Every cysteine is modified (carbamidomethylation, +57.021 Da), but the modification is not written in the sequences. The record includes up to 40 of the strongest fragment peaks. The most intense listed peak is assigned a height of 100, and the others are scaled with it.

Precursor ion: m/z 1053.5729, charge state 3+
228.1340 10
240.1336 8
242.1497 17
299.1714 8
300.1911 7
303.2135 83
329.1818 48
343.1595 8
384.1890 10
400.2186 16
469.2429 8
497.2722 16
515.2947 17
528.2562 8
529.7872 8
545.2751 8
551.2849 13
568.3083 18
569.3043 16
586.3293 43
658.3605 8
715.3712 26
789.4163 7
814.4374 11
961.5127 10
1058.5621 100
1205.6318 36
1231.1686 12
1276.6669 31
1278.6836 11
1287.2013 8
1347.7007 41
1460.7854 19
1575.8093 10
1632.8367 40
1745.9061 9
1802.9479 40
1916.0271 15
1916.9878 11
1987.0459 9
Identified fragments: 303.21 (y2 +KR), 515.29 (y4 +PD), 715.37 (y6 +EA), 814.44 (y7 +V), 961.51 (y8 +F), 1058.56 (y9 +P), 529.79 (y9 2+), 1205.63 (y10 +F), 1276.67 (y11 +A), 1347.70 (y12 +A), 1460.79 (y13 +I), 1575.81 (y14 +D), 1632.84 (y15 +G), 1745.91 (y16 +L), 1802.95 (y17 +G), 1916.03 (y18 +L), 1987.05 (y19 +A), 1287.20 (y24 2+), 329.18 (b3 +TNL), 400.22 (b4 +A), 586.33 (b6 +SV), 1278.68 (y24-NH3 2+), 469.24 (b5-H2O), 568.31 (b6-H2O), 228.13 (internal NL), 242.15 (internal LQ), 299.17 (internal NLA), 300.19 (internal SVI), 343.16 (internal GLGD)
Top candidate: TNLASVILQMTALGLGDIAAFPFVEAPDKR [very strong]
Chemical formula: C143H232N36O42S
Precursor mass error: +3.9 ppm
Explained intensity: 86%
Backbone bonds with an ion: 19 of 29
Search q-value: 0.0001
Protein match: ATP-dependent RNA helicase HrpA (hrpA, P43329)
Position in protein: 431-460
Order not fixed by the main ion series: T1-L3, S5-V6, I7-T11, E25-A26, P27-D28, K29-R30

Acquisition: The sample was prepared from Escherichia coli. Proteolysis was carried out with trypsin. Instrument = Q Exactive; fragmentation = HCD.